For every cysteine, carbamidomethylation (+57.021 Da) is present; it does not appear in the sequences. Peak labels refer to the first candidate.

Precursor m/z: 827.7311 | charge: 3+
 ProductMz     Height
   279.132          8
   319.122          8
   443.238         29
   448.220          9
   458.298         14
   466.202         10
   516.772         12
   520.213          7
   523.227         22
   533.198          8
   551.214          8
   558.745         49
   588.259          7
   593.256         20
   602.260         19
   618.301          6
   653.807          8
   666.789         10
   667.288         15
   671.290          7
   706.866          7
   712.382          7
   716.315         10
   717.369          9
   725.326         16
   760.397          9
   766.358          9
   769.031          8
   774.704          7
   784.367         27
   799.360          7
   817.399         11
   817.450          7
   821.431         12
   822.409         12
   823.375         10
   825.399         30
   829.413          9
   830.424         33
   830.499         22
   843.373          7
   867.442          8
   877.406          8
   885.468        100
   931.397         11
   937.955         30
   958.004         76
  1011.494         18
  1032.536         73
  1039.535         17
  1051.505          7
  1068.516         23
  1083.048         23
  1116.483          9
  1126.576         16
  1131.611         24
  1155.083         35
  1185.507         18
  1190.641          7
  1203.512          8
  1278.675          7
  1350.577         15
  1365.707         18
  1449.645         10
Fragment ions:
885.468  y8
1032.536  y9
558.745  b10²⁺
443.238  y8²⁺
784.367  b7
1131.611  y10
523.227  b9²⁺
593.256  b11-H2O²⁺
602.260  b11²⁺
1365.707  y12
1185.507  b11-H2O
725.326  b13²⁺
1350.577  b12
667.288  b12-NH3²⁺
458.298  y4
516.772  y9²⁺
931.397  b8
1449.645  b13
666.789  b12-H2O²⁺
466.202  b8²⁺
1116.483  b10
766.358  b7-H2O
1203.512  b11
1278.675  y11
Peptide: HVSDTMLM(ox)NASFVFPDNTPLTK, probability 0.90
PTMs: oxidation on M8; Formula: C109H169N27O35S2; Mass error: -0.0 ppm; Share of listed intensity explained: 49%; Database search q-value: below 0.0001; Measured neutral mass: 2480.171 Da

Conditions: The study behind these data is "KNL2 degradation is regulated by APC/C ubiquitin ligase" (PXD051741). Biological source: Arabidopsis thaliana. The sample: extract: IgG bead affinity purification, in-gel tryptic digest. The digest was prepared with trypsin. Spectra were acquired on maXis.